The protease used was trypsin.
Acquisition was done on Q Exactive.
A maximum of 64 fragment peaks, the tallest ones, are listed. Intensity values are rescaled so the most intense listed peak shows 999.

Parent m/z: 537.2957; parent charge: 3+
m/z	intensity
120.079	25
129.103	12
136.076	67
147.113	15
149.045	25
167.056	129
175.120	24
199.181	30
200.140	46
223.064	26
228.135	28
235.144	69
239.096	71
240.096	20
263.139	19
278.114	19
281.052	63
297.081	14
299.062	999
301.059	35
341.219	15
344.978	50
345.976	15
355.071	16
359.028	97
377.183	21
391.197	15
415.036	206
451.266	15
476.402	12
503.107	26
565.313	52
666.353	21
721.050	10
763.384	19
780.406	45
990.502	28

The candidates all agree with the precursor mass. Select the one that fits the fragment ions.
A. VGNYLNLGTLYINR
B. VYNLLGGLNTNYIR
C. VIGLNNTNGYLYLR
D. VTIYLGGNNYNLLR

B

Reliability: 99%
Interpreted peaks: 136.08 [immonium Y]; 175.12 [y1]; 235.14 [a2]; 263.14 [b2]; 377.18 [b3]; 451.27 [y3]; 565.31 [y4]; 666.35 [y5]; 763.38 [y6-NH3]; 780.41 [y6]; 990.50 [y9-NH3]